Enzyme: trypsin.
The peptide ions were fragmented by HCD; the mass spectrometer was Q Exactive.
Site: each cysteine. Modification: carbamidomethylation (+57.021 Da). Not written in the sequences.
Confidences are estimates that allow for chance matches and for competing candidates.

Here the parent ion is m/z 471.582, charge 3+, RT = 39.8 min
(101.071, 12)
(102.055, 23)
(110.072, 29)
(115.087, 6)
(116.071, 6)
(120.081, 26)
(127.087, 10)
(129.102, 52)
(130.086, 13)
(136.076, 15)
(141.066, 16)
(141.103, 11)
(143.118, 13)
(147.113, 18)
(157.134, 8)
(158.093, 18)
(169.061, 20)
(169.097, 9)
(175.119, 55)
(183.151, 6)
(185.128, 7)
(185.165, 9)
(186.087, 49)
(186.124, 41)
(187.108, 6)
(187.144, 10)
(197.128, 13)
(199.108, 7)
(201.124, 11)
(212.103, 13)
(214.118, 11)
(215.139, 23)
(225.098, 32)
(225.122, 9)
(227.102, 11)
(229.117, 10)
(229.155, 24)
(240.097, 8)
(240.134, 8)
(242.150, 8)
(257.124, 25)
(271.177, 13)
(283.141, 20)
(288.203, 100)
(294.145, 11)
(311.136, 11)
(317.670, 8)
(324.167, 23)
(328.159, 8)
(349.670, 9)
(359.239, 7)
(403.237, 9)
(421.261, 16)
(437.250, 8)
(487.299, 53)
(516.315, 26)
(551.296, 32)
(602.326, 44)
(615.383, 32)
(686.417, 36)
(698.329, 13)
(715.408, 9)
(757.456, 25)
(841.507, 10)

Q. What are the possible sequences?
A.
* SHVINM[Oxidation]LDGAALR	99%

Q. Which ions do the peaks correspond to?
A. {"110.072": "imm H", "158.093": "y1-NH3", "175.119": "y1", "225.098": "b2", "271.177": "y2-NH3", "288.203": "y2", "324.167": "b3", "349.670": "b6(2+)", "359.239": "y3", "437.250": "b4", "487.299": "y5", "551.296": "b5", "602.326": "y6", "698.329": "b6", "715.408": "y7"}

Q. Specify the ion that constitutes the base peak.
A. The signal at m/z 288.203 corresponds to y2, namely the last 2 residues (LR), charge 1+.

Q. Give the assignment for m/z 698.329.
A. You are looking at b6 at m/z 698.329, which corresponds to the first 6 residues (SHVINM), charge 1+.

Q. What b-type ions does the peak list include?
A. b2, b3, b4, b5 and b6.